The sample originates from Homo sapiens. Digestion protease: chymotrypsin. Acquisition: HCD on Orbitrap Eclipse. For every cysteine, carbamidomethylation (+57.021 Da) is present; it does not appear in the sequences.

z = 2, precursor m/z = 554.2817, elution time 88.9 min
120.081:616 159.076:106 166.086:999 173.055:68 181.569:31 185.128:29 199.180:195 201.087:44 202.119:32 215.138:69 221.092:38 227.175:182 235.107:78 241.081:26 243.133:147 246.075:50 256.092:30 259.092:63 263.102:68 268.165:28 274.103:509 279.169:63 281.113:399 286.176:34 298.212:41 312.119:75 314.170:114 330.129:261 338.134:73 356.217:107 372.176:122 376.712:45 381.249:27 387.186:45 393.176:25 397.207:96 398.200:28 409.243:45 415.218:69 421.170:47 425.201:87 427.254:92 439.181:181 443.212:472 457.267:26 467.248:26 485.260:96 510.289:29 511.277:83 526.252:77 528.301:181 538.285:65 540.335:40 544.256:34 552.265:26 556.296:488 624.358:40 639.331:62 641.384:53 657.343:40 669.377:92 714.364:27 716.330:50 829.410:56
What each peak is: 166.086 (y1), 281.113 (y2), 338.134 (y3), 439.181 (y4), 552.265 (y5), 227.175 (b2), 356.217 (b3), 485.260 (b4), 556.296 (b5), 669.377 (b6), 263.102 (y2-H2O), 421.170 (y4-H2O), 467.248 (b4-H2O), 538.285 (b5-H2O), 199.180 (a2), 457.267 (a4), 528.301 (a5), 641.384 (a6), 159.076 (int(TG)), 173.055 (int(GD)), 185.128 (int(AI)), 201.087 (int(EA)), 215.138 (int(IT)), 241.081 (int(EE-H2O)), 243.133 (int(LE)), 256.092 (int(TGD-H2O)), 259.092 (int(EE)), 268.165 (int(AIT-H2O)), 274.103 (int(TGD)), 286.176 (int(AIT)), 312.119 (int(EEA-H2O)), 314.170 (int(EAI)), 330.129 (int(EEA)), 372.176 (int(LEE)), 387.186 (int(ITGD)), 415.218 (int(EAIT)), 443.212 (int(LEEA)), 120.081 (Imm-F)
First choice: ILEEAITGDF
Probability: 99%
Formula: C50H78N10O18
Monoisotopic mass: 1106.5496 Da
Precursor mass error: -0.6 ppm
Matched intensity: 83%
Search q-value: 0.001
Protein match: Succinyl-CoA:3-ketoacid coenzyme A transferase 1, mitochondrial (OXCT1, P55809)
Residues: 198-207
Taxon: Homo sapiens
Neutral mass: 1106.549 Da
Residues whose order the peaks leave open: none